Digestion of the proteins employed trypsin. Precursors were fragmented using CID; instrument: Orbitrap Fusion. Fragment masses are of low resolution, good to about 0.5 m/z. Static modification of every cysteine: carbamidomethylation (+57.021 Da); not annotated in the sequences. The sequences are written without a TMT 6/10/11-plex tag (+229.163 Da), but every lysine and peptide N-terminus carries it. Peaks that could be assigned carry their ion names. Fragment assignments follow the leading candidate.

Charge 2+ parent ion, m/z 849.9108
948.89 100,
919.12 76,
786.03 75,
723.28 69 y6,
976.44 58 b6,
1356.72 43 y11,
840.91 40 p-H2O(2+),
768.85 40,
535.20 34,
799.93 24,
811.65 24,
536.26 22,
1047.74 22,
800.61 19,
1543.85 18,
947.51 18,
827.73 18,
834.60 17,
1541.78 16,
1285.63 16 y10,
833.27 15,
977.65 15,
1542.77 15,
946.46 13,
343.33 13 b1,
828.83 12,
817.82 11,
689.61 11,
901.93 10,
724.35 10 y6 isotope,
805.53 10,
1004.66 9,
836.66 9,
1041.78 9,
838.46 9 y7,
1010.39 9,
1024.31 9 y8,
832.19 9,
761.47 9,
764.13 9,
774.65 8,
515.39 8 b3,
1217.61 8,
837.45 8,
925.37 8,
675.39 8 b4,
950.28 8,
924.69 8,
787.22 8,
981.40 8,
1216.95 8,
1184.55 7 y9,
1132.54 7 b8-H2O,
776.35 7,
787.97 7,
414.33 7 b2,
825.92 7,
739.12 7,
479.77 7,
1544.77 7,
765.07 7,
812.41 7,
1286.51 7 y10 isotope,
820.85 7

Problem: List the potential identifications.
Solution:
  IATCWDSSWSTR, almost certain

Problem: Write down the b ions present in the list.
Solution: b1, b2, b3, b4 and b6.

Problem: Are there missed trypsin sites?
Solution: Zero.